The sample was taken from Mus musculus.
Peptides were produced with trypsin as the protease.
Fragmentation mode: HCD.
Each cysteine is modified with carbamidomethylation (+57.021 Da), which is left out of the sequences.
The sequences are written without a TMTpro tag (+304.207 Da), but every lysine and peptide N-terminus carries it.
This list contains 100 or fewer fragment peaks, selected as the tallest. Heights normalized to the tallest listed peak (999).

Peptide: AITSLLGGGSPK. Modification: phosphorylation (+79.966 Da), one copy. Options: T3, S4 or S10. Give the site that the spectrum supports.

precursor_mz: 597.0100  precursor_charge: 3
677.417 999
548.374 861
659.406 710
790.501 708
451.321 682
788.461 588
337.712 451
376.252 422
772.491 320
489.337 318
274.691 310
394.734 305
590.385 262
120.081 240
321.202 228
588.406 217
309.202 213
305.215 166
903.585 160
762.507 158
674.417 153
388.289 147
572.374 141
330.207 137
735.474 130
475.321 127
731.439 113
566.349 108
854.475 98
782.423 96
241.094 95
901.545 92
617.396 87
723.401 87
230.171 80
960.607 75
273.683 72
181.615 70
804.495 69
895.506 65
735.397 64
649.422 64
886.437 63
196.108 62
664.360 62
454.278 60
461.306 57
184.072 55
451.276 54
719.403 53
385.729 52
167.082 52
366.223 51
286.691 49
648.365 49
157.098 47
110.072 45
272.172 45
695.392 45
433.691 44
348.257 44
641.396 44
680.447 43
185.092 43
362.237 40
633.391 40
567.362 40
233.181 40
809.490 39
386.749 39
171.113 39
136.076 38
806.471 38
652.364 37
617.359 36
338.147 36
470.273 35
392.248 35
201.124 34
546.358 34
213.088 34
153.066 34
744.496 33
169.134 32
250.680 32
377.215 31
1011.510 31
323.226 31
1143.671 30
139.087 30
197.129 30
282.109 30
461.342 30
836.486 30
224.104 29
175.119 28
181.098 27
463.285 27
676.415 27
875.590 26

The modification is placed on S10, which gives AITSLLGGGS[+79.9663]PK. The observation of b4 at 677.417, b5 at 790.501 and b6 at 903.585 is consistent with S10 and inconsistent with S4. Judged by b3 at 590.385, b4 at 677.417 and b5 at 790.501, the fit is to S10 and not to T3.

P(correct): 99%
Assigned peaks: b4 677.417, y2 548.374, b4-H2O 659.406, b5 790.501, y1 451.321, y6-H3PO4 788.461, y4-H3PO4^2 337.712, b1 376.252, b5-H2O 772.491, b2 489.337, y2^2 274.691, y6-H3PO4^2 394.734, b3 590.385, y3-H3PO4^2 309.202, tag ion 305.215, b6 903.585, a5 762.507, y4-H3PO4 674.417, b3-H2O 572.374, y5-H3PO4 731.439, y7-H3PO4 901.545, y3-H3PO4 617.396, b7 960.607, a4 649.422, y6 886.437, y7-H3PO4^2 451.276, y5-H3PO4^2 366.223, a1 348.257, internal LG 171.113, internal SL 201.124, b10-H3PO4 1143.671, a2 461.342, a6 875.590
Likely co-fragmented peptide: AVLFCLSEDK (3+), giving b2 475.321, y2 566.349, b3 588.406, y3 695.392, b4 735.474, y4 782.423, b5 895.506